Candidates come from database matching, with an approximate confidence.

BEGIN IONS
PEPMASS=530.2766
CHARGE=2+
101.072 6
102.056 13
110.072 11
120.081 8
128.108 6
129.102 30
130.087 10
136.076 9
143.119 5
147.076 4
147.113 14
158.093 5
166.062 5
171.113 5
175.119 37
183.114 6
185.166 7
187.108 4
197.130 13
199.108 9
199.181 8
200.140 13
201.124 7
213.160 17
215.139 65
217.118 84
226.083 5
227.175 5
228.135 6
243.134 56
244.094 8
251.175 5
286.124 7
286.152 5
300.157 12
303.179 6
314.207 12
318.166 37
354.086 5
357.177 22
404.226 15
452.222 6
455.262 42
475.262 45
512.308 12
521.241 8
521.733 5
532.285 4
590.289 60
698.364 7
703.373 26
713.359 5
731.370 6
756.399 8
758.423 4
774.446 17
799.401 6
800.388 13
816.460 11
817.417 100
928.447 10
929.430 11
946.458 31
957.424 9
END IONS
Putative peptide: IENLDATQR
Confidence in the match: confident, 99%
Runners-up: none
PTMs: none
Calculated monoisotopic mass: 1058.5356 Da
Precursor error: +2.8 ppm
Explained intensity: 55%
Cleavages seen: 8 of 8
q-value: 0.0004
Protein: LD-carboxypeptidase family protein (C7S16_1123, A0AAW9CWS2)
Protein positions: 40-48
Organism: Burkholderia thailandensis
Neutral mass: 1058.539 Da
Matched peaks: 175.119 (y1 +R), 303.179 (y2 +Q), 404.226 (y3 +T), 475.262 (y4 +A), 590.289 (y5 +D), 703.373 (y6 +L), 817.417 (y7 +N), 946.458 (y8 +E), 243.134 (b2 +IE), 357.177 (b3 +N), 158.093 (y1-NH3), 286.152 (y2-NH3), 799.401 (y7-H2O), 800.388 (y7-NH3), 928.447 (y8-H2O), 929.430 (y8-NH3), 215.139 (a2), 200.140 (internal NL-CO), 226.083 (internal EN-H2O), 228.135 (internal NL), 244.094 (internal EN), 300.157 (internal LDA), 101.072 (imm(Q)), 102.056 (imm(E))

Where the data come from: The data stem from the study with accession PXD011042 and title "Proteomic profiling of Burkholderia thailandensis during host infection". The study covers Homo sapiens and Burkholderia thailandensis. Experimental condition: extract: total lysate (input); fraction: gel band 10. The protein sample was treated with trypsin for digestion. The mass spectrometer used for acquisition was Q Exactive.